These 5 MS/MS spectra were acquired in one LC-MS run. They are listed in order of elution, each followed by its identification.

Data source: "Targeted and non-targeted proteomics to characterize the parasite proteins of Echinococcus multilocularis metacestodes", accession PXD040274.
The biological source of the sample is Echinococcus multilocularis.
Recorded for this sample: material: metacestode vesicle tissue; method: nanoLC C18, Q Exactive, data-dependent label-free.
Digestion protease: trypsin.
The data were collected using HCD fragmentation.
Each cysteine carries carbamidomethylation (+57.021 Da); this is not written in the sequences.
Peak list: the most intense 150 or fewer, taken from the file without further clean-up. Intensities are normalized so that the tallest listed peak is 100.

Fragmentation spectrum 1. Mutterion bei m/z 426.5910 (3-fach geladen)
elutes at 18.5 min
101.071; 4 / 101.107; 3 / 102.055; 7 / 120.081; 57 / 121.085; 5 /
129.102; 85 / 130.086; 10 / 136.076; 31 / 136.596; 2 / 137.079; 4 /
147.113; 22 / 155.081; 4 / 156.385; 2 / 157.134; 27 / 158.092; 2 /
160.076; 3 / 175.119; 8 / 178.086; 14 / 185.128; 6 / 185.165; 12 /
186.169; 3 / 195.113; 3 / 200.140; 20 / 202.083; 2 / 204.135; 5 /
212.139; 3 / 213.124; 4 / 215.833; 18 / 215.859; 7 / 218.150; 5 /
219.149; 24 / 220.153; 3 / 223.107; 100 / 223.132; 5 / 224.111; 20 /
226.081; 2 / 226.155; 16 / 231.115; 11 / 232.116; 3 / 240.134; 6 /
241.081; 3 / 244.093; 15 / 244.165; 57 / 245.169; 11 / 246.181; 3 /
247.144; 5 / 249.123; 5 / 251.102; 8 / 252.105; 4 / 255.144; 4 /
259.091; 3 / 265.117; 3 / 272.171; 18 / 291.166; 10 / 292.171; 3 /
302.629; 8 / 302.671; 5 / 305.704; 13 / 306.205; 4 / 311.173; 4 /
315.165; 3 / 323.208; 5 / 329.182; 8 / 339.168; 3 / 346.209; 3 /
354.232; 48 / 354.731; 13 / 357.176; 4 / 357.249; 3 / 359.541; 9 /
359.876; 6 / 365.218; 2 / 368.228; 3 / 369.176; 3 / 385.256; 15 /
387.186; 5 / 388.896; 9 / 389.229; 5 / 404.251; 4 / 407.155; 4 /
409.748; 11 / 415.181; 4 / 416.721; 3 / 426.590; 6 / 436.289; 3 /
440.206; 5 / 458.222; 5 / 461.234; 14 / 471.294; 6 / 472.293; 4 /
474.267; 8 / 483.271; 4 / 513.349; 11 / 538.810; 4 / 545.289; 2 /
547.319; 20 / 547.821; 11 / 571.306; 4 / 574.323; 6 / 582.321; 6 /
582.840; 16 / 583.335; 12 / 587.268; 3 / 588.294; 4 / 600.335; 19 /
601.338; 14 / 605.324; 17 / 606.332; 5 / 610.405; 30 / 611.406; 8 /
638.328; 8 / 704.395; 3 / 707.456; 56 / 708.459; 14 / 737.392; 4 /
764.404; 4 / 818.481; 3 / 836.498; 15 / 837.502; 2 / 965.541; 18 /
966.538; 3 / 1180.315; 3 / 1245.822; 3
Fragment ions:
175.119 y1
272.171 y2
385.256 y3
513.349 y4
610.405 y5
305.704 y5++
707.456 y6
354.232 y6++
836.498 y7
965.541 y8
483.271 y8++
547.319 y9++
365.218 y9+++
582.840 y10++
388.896 y10+++
185.128 b2
571.306 b5
158.092 y1-NH3
255.144 y2-NH3
368.228 y3-NH3
818.481 y7-H2O
409.748 y7-H2O++
474.267 y8-H2O++
538.810 y9-NH3++
574.323 y10-NH3++
213.124 b4-NH3++
157.134 a2
426.590 p+++
311.173 internal-AKE-H2O
323.208 internal-PPK
329.182 internal-AKE
369.176 internal-KEE-H2O
387.186 internal-KEE
436.289 internal-PPKL
458.222 internal-AKEE
101.107 immonium K
102.055 immonium E
306.205 y5++ 13C
354.731 y6++ 13C
389.229 y10+++ 13C
547.821 y9++ 13C
611.406 y5 13C
708.459 y6 13C
837.502 y7 13C
966.538 y8 13C
Putative IDs:
1) LAKEEPPKLPR (0.99)
Chemical formula: C58H100N16O16
Protein: Mitochondrial import receptor subunit tom70 (EmuJ_001104500, A0A068YET1)
Neutral mass: 1276.751 Da

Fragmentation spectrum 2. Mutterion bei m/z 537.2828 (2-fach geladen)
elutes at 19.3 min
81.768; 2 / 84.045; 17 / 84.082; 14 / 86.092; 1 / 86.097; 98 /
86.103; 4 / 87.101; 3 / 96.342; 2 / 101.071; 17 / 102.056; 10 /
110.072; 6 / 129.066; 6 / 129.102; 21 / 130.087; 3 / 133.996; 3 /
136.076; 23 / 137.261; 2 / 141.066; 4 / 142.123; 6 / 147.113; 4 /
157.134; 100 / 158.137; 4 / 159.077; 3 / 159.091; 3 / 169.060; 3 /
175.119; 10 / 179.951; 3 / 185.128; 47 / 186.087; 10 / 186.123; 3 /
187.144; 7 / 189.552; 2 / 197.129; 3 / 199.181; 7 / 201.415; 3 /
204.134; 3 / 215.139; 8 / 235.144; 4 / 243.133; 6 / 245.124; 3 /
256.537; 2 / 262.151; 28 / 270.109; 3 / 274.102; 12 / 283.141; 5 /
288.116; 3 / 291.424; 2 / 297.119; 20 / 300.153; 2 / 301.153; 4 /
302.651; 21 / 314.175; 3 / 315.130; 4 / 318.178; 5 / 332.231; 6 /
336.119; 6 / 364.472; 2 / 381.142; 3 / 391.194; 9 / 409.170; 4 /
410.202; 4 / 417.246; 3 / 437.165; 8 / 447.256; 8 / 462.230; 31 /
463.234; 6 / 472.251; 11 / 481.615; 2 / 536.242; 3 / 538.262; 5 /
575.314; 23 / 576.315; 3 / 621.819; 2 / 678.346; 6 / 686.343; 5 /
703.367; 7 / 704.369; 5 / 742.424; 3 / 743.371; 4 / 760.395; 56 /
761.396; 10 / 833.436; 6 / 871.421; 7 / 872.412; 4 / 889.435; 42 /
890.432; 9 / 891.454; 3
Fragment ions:
175.119 y1
262.151 y2
391.194 y3
462.230 y4
575.314 y5
703.367 y6
760.395 y7
889.435 y8
185.128 b2
314.175 b3
245.124 y2-NH3
686.343 y6-NH3
743.371 y7-NH3
871.421 y8-H2O
872.412 y8-NH3
157.134 a2
186.087 internal-GQ
215.139 internal-LE-CO
243.133 internal-LE
297.119 internal-EGQ-H2O
300.153 internal-LEG
315.130 internal-EGQ
84.045 immonium E-H2O
86.097 immonium L/I
101.071 immonium Q
102.056 immonium E
87.101 immonium L/I 13C
158.137 a2 13C
463.234 y4 13C
576.315 y5 13C
704.369 y6 13C
761.396 y7 13C
890.432 y8 13C
Putative IDs:
1) ALEGQLAESR (0.99)
Chemical formula: C44H76N14O17
Protein: Huntingtin interacting protein 1 (EmuJ_000728100, A0A068Y8Z2)
Neutral mass: 1072.551 Da

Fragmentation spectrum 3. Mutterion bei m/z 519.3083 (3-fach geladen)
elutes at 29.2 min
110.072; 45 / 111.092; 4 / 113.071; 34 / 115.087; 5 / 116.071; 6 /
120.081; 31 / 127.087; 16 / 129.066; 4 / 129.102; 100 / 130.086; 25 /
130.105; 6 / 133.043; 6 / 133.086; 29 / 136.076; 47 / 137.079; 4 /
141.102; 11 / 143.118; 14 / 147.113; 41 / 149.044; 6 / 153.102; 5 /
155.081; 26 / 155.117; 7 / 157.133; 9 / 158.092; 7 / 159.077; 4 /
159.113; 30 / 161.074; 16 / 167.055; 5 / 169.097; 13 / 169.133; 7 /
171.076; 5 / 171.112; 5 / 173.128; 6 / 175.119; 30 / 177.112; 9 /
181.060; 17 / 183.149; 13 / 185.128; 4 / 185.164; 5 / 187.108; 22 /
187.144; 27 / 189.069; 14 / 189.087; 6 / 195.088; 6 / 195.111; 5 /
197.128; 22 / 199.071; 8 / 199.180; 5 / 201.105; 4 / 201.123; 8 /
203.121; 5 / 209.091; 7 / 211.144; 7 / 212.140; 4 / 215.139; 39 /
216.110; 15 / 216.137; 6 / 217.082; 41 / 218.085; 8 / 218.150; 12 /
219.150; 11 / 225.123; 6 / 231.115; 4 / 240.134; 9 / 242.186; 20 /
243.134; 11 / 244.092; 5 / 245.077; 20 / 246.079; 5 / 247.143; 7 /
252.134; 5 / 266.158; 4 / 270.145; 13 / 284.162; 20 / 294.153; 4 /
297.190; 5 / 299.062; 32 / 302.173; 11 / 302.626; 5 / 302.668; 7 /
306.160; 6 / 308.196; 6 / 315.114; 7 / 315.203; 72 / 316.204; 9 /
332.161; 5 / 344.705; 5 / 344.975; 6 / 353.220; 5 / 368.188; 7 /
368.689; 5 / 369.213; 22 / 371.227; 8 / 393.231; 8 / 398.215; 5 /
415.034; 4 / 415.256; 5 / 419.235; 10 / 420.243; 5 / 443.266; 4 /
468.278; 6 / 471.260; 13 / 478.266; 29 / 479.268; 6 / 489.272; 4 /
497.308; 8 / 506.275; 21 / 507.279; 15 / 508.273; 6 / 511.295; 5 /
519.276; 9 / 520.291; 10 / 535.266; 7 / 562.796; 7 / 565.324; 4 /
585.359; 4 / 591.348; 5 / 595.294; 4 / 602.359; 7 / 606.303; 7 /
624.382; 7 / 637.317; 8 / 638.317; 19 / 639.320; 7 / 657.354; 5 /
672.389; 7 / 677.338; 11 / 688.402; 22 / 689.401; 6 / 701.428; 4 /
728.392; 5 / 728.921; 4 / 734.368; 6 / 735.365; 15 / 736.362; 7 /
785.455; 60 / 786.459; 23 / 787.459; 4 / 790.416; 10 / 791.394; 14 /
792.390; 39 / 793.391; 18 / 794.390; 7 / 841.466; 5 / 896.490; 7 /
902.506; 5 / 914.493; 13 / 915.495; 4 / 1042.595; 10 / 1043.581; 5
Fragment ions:
147.113 y1
218.150 y2
315.203 y3
478.266 y4
591.348 y5
688.402 y6
344.705 y6++
785.455 y7
393.231 y7++
914.493 y8
1042.595 y9
728.921 y13++
187.108 b2
129.102 y1-H2O
130.086 y1-NH3
201.123 y2-NH3
297.190 y3-H2O
896.490 y8-H2O
169.097 b2-H2O
270.145 b3-H2O
159.113 a2
284.162 internal-STI-H2O
302.173 internal-STI
308.196 internal-PPI
332.161 internal-YPA
353.220 internal-LKE-H2O
371.227 internal-LKE
415.256 internal-STIL
468.278 internal-LKEP
471.260 internal-PPIY
136.076 immonium Y
130.105 y1-H2O 13C
137.079 immonium Y 13C
316.204 y3 13C
479.268 y4 13C
689.401 y6 13C
786.459 y7 13C
787.459 y7 13C2
915.495 y8 13C
Putative IDs:
1) VSTILKEPPIYPAK (0.99)
Chemical formula: C74H122N16O20
Protein: Telomerase protein component 1 (EmuJ_001036600, A0A068YDL3)
Neutral mass: 1554.903 Da

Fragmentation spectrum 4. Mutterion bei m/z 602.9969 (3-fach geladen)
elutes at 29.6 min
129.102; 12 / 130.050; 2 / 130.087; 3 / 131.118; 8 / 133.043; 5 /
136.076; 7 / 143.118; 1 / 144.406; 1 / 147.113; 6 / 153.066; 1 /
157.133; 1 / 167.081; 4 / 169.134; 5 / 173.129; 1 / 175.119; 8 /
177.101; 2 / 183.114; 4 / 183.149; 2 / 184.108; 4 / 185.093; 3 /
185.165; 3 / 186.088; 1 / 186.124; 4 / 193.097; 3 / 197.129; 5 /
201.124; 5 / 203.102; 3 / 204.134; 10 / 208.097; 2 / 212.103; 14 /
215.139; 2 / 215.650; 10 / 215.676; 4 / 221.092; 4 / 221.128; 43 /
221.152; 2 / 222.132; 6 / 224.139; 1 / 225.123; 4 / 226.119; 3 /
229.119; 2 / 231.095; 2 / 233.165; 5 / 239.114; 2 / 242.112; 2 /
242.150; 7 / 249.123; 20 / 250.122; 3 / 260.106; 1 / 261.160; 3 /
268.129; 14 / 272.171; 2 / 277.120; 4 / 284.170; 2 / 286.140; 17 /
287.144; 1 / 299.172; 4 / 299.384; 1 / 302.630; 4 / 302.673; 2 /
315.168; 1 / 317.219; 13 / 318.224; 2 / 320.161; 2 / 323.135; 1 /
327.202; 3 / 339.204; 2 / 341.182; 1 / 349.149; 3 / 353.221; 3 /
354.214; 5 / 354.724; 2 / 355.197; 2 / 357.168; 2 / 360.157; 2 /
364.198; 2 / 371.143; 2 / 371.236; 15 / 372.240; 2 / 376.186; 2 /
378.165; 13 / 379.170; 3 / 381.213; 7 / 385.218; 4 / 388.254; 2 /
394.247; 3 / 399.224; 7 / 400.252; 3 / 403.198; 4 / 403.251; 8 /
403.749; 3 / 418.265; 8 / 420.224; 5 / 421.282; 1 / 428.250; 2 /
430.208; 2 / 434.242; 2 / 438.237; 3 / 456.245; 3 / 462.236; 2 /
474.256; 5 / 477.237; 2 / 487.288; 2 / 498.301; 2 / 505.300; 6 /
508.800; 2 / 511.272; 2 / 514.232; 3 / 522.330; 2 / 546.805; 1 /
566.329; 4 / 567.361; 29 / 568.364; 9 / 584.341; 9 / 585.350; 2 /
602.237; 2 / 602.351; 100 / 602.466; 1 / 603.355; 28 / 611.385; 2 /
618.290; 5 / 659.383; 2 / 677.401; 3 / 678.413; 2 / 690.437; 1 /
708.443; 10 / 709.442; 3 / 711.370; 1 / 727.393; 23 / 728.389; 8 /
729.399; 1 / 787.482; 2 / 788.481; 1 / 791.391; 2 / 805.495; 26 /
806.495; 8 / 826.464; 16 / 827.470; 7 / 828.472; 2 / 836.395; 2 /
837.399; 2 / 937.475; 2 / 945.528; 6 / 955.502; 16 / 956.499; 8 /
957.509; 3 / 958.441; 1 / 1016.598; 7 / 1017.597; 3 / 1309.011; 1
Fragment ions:
147.113 y1
284.170 y2
385.218 y3
498.301 y4
611.385 y5
708.443 y6
354.724 y6++
805.495 y7
403.251 y7++
1016.598 y9
508.800 y9++
242.150 b2
299.172 b3
462.236 b4
791.391 b7
129.102 y1-H2O
130.087 y1-NH3
184.108 y3-H2O++
690.437 y6-H2O
787.482 y7-H2O
394.247 y7-H2O++
224.139 b2-H2O
225.123 b2-NH3
434.242 a4
136.076 immonium Y
709.442 y6 13C
788.481 y7-H2O 13C
806.495 y7 13C
1017.597 y9 13C
Putative IDs:
1) LQGYVTEPNPPLLTHK (0.99)
Chemical formula: C83H131N21O24
Protein: Epidermal growth factor receptor kinase (EmuJ_000099700, A0A087VYN4)
Neutral mass: 1805.969 Da

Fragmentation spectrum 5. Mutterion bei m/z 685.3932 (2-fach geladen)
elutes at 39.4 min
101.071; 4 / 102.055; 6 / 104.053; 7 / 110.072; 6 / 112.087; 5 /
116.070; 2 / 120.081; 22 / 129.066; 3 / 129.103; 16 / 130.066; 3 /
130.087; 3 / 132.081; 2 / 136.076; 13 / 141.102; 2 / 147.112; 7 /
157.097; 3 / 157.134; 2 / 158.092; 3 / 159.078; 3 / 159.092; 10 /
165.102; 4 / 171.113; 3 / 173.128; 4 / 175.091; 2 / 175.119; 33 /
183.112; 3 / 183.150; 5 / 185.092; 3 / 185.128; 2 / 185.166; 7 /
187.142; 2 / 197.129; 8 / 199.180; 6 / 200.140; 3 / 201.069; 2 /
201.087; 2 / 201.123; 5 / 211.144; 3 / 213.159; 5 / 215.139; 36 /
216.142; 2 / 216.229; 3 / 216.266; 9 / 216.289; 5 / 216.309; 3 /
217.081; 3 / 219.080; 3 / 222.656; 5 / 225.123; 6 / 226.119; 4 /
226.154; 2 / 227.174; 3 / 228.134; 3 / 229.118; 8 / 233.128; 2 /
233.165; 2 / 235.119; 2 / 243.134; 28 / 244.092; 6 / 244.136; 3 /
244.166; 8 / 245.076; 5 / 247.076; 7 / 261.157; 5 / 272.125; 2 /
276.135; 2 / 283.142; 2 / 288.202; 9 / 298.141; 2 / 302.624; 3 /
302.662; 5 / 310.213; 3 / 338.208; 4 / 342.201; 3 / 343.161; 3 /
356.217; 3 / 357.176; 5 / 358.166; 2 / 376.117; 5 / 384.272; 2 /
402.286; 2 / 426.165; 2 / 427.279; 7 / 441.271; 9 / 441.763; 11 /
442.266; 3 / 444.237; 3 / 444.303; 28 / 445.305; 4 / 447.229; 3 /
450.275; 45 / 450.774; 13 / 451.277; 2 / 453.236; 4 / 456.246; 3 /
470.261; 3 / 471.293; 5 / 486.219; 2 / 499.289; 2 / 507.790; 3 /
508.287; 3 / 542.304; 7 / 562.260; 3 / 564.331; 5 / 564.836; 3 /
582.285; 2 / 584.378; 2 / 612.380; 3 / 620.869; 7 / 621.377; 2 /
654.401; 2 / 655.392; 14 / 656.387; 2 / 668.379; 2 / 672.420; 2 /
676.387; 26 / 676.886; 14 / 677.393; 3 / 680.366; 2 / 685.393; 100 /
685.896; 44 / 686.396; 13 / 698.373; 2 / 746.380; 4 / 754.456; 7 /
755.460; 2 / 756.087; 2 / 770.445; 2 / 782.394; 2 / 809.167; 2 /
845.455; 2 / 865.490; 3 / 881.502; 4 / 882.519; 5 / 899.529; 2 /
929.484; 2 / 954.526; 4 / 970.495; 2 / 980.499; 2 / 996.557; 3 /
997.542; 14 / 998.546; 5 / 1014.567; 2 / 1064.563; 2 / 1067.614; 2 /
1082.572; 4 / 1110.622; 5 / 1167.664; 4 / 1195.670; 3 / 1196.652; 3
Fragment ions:
175.119 y1
288.202 y2
444.303 y3
672.420 y5
899.529 y7
450.275 y7++
1014.567 y8
507.790 y8++
564.331 y9++
620.869 y10++
243.134 b2
356.217 b3
698.373 b6
1082.572 b9
1195.670 b10
158.092 y1-NH3
427.279 y3-NH3
542.304 y4-NH3
654.401 y5-H2O
655.392 y5-NH3
754.456 y6-NH3
882.519 y7-NH3
441.271 y7-H2O++
441.763 y7-NH3++
996.557 y8-H2O
997.542 y8-NH3
1110.622 y9-NH3
225.123 b2-H2O
338.208 b3-H2O
453.236 b4-H2O
582.285 b5-NH3
680.366 b6-H2O
1064.563 b9-H2O
102.055 a1
215.139 a2
676.387 p-H2O++
685.393 p++
185.166 internal-VL-CO
199.180 internal-LI-CO
200.140 internal-QV-CO
201.123 internal-ID-CO
213.159 internal-VL
227.174 internal-LI
228.134 internal-QV
229.118 internal-ID
244.092 internal-DQ
342.201 internal-LID
343.161 internal-DQV
357.176 internal-IDQ
456.246 internal-IDQV
470.261 internal-LIDQ
101.071 immonium Q
112.087 immonium R-NH3
216.142 a2 13C
244.136 b2 13C
442.266 y7-NH3++ 13C
445.305 y3 13C
450.774 y7++ 13C
451.277 y7++ 13C2
508.287 y8++ 13C
564.836 y9++ 13C
676.886 p-H2O++ 13C
677.393 p-H2O++ 13C2
685.896 p++ 13C
686.396 p++ 13C2
755.460 y6-NH3 13C
998.546 y8-NH3 13C
Putative IDs:
1) ELIDQVLDRIR (0.99)
Chemical formula: C59H104N18O19
Protein: Tubulin alpha chain (EmuJ_000413200, A0A068Y1I2)
Neutral mass: 1368.772 Da